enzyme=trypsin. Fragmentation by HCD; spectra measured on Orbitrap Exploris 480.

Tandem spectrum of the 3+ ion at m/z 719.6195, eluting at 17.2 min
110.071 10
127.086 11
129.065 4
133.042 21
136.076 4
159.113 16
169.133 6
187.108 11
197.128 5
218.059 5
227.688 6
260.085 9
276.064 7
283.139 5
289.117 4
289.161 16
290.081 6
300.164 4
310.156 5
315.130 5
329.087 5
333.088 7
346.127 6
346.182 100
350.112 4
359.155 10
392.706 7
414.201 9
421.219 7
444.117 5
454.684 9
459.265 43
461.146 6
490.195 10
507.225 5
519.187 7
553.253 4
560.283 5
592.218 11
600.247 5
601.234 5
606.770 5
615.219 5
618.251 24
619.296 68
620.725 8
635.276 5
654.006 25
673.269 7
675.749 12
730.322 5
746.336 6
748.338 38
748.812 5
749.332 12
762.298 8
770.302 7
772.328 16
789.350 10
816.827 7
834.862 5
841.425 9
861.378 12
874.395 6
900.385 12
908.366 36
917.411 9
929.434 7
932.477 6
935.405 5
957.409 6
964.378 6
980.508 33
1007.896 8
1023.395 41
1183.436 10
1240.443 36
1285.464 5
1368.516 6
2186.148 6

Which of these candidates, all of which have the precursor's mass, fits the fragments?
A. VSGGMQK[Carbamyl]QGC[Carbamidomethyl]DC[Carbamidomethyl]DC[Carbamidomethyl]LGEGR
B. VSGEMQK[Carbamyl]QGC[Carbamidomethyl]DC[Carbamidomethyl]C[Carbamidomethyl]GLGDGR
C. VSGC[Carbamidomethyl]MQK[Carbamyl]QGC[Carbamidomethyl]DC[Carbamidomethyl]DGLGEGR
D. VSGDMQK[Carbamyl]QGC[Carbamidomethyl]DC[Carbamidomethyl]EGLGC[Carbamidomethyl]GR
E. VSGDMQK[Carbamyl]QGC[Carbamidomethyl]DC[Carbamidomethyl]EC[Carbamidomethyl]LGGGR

Option E, VSGDMQK[Carbamyl]QGC[Carbamidomethyl]DC[Carbamidomethyl]EC[Carbamidomethyl]LGGGR. Series b and y, matched ions: 1 for A, 1 for B, 1 for C, 18 for D and 20 for E.

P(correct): 90%
Annotated peaks: 133.042 is imm. C(cam); 159.113 is a2; 187.108 is b2; 218.059 is int(GC[Carbamidomethyl]); 260.085 is int(SGD); 276.064 is int(C[Carbamidomethyl]D); 289.161 is y3; 290.081 is int(C[Carbamidomethyl]E); 300.164 is int(QK[Carbamyl]); 333.088 is int(GC[Carbamidomethyl]D); 346.182 is y4; 359.155 is b4; 454.684 is y8++; 459.265 is y5; 461.146 is int(QGC[Carbamidomethyl]D); 490.195 is b5; 592.218 is y10++; 600.247 is b6-H2O; 618.251 is b6; 619.296 is y6; 620.725 is y11++; 675.749 is y12-H2O++; 730.322 is y7-H2O; 748.338 is y7; 770.302 is y13++; 772.328 is b7-NH3; 789.350 is b7; 900.385 is b8-NH3; 908.366 is y8; 917.411 is b8; 957.409 is b9-NH3; 1023.395 is y9; 1183.436 is y10; 1240.443 is y11; 1368.516 is y12